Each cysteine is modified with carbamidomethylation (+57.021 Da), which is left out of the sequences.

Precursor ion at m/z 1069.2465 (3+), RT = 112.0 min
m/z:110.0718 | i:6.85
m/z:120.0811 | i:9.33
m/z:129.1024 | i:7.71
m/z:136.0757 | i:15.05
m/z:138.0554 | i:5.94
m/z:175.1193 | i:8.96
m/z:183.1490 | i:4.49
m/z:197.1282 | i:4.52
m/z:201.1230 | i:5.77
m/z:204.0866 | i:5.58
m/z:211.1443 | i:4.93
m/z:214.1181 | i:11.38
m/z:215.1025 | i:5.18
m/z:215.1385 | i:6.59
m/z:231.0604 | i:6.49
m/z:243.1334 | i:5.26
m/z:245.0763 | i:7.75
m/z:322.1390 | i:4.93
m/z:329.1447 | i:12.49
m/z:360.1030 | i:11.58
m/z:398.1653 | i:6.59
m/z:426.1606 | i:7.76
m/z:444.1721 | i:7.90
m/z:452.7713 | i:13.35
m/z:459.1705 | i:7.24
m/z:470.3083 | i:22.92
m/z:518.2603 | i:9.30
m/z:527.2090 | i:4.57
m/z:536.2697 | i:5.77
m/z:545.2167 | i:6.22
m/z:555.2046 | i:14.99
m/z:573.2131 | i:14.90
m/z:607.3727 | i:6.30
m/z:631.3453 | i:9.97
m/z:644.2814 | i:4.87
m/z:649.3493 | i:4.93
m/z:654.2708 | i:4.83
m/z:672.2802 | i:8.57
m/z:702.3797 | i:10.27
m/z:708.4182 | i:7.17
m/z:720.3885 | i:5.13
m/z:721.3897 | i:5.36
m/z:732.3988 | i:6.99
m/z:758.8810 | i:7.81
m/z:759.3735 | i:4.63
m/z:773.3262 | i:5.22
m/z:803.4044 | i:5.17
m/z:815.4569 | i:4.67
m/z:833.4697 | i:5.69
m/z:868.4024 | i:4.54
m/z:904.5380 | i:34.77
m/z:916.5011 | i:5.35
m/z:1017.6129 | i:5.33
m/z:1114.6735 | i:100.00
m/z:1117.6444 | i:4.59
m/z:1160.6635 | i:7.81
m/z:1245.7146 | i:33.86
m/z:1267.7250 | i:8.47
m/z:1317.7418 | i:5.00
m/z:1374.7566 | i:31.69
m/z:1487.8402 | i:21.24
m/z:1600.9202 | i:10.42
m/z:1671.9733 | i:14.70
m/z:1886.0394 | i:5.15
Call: GGVDDEVTLSAYITIALLEMPLPVTHPVVR (near certain, 99%)
Mass error: +2.3 ppm; Matched intensity: 78%; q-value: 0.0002; Protein match: Alpha-2-macroglobulin (A2M, Q7SIH1); Location: 1130-1159
What each peak is: {"1114.6735": "y10", "904.5380": "y8", "1245.7146": "y11", "1374.7566": "y12", "470.3083": "y4", "1487.8402": "y13", "136.0757": "Imm-Y", "555.2046": "b6-18", "573.2131": "b6", "1671.9733": "y15", "452.7713": "y8^2+", "329.1447": "b4", "360.1030": "int(DDE)", "214.1181": "b3", "1600.9202": "y14", "175.1193": "y1", "672.2802": "b7", "1267.7250": "y23^2+", "444.1721": "b5", "1160.6635": "y21^2+", "426.1606": "b5-18", "245.0763": "int(DE)", "459.1705": "int(VDDE)", "708.4182": "y6", "110.0718": "Imm-H", "215.1385": "int(TL)", "231.0604": "int(DD)", "607.3727": "y5", "545.2167": "a6", "201.1230": "int(VT)", "1017.6129": "y9", "243.1334": "int(LE)", "773.3262": "b8", "215.1025": "int(VD)", "322.1390": "int(SAY)", "211.1443": "int(PL)", "654.2708": "b7-18", "868.4024": "b9-18", "197.1282": "int(PV)", "183.1490": "int(PL-28)"}

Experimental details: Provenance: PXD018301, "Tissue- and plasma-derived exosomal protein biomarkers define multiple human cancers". The study's record names Homo sapiens and Mus musculus. The sample: strain: 4T1 (breast cancer cell line); material: exosomes from cell culture supernatant; extract: sequential ultracentrifugation, tryptic digest. Enzyme used for proteolysis: trypsin. Frag. method: HCD.